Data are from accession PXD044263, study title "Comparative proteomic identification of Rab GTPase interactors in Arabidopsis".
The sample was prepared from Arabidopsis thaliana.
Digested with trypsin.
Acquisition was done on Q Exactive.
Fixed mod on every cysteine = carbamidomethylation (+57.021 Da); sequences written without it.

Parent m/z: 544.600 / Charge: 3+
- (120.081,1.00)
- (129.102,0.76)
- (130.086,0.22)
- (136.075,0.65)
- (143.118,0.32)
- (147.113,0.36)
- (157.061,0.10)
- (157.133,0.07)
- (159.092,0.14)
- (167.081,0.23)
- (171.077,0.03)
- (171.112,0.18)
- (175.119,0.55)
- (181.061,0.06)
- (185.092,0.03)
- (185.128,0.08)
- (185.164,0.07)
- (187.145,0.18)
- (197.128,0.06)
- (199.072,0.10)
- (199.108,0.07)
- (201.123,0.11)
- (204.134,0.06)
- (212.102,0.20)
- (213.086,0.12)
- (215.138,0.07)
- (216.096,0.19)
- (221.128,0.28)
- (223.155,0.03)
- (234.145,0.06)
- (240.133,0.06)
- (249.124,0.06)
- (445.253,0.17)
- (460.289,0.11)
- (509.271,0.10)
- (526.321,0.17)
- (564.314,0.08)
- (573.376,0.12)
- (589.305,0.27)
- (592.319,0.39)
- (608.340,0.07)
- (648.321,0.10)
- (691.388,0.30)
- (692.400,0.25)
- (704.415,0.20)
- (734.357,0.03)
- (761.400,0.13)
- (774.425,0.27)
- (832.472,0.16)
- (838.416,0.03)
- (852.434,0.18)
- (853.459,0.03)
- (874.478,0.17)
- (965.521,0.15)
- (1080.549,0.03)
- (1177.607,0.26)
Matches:
1. NEPNPDLCKELFR | 0.99
Mods: only the fixed ones
Formula: C70H110N20O23S
Calculated monoisotopic mass: 1630.7773 Da
Intensity explained: 26%
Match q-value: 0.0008
Protein: Phospholipid-transporting ATPase 3 (ALA3, Q9XIE6)
Stretches of unproven order: N1-N4, C8-K9, E10-F12
Fragment assignments:
m/z 120.081: immonium F
m/z 175.119: y1
m/z 216.096: a2
m/z 564.314: y4
m/z 589.305: y9 2+
m/z 852.434: y6
m/z 965.521: y7
m/z 1080.549: y8
m/z 1177.607: y9